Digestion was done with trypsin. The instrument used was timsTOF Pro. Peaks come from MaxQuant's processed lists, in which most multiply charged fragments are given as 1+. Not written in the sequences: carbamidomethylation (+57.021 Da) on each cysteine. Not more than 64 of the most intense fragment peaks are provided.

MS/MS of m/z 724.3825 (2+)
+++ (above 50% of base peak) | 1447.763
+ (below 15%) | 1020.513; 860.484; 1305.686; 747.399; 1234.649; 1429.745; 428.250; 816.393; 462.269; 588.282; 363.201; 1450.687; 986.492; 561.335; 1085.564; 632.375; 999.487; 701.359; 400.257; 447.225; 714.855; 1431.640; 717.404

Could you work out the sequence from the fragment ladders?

For the precursor at m/z 724.3825 in charge state 2+, the neutral mass is 1446.750 Da.

y series, read from the C-terminus, starting from water plus a proton (19.018):
y 363.201: +344.183 = an unassigned stretch
y 462.269: +99.068 = V
y 561.335: +99.066 = V
y 632.375: +71.040 = A
y 747.399: +115.024 = D
y 860.484: +113.085 = L/I
y 1020.513: +160.029 = C(+57.02)
y 1234.649: +214.136 = a mass that would fit L/I + T
y 1305.686: +71.037 = A
The gap from the last y ion to the whole peptide (MH+) is 142.07, which corresponds to maybe A + A

b ions, from the N-terminus, starting at a proton (1.007):
b 428.250: +427.243 = an unassigned stretch
b 588.282: +160.032 = C(+57.02)
b 701.359: +113.077 = L/I
b 816.393: +115.034 = D
b 986.492: +170.099 = a mass that would fit A + V, or G + L/I
b 1085.564: +99.072 = V
From: last b ion; to: whole peptide (MH+ - H2O); difference: 344.18 = an unassigned stretch

Partial sequence: [gap 142.07]A[gap 214.136]CLDAVV[gap 344.183]. Leu and Ile weigh the same, so both are written L.

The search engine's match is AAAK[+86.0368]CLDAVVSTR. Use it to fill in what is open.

The gap of 142.07 is AA, calculated 142.074.
The gap of 214.136 is K[+86.0368], calculated 214.132.
The gap of 344.183 is STR, calculated 344.181.
The peptide's calculated mass is 1446.750 Da.

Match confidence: 0.90
What each peak is:
y3 363.201
a4 400.257
b4 428.250
y4 462.269
y5 561.335
b5 588.282
y6 632.375
b6 701.359
y7 747.399
b7 816.393
y8 860.484
b9 986.492
y9 1020.513
b10 1085.564
y10 1234.649
y11 1305.686
precursor 1447.763